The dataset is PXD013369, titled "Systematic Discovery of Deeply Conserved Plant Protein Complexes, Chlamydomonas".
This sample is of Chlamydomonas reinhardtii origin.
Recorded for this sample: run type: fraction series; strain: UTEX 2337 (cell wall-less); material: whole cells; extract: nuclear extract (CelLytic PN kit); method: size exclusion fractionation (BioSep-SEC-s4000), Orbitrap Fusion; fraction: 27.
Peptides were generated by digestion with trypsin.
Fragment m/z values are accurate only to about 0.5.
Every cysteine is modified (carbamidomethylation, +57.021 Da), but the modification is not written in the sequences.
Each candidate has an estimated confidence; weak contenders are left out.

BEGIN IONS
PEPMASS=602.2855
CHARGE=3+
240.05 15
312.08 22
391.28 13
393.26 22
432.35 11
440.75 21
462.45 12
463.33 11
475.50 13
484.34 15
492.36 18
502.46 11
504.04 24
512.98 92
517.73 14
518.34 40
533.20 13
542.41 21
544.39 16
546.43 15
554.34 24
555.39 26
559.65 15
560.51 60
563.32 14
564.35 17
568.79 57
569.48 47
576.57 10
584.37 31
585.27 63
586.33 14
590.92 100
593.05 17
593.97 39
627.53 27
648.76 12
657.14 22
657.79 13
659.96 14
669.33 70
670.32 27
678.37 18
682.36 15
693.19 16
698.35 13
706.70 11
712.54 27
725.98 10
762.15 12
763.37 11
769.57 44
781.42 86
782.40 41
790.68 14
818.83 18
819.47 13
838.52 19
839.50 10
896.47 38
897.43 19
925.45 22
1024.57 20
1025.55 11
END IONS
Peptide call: ATREPNPNSCDAVFAR 99%
PTMs: only the fixed ones | Monoisotopic mass: 1803.8322 Da | Precursor mass error: +1.4 ppm | Share of listed intensity explained: 22% | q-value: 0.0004 | Order not fixed by the main ion series: A1-N6, P7-N8, F14-R16
Explained peaks:
mz,ion
393.26,y(3)
440.75,b(8)++
484.34,b(9)++
492.36,y(4)
555.39,b(5) or b(10)-H2O++
563.32,y(5)
564.35,b(10)++
568.79,y(10)++
669.33,b(6)
670.32,b(6) isotope
678.37,y(6)
838.52,y(7)
839.50,y(7) isotope
925.45,y(8)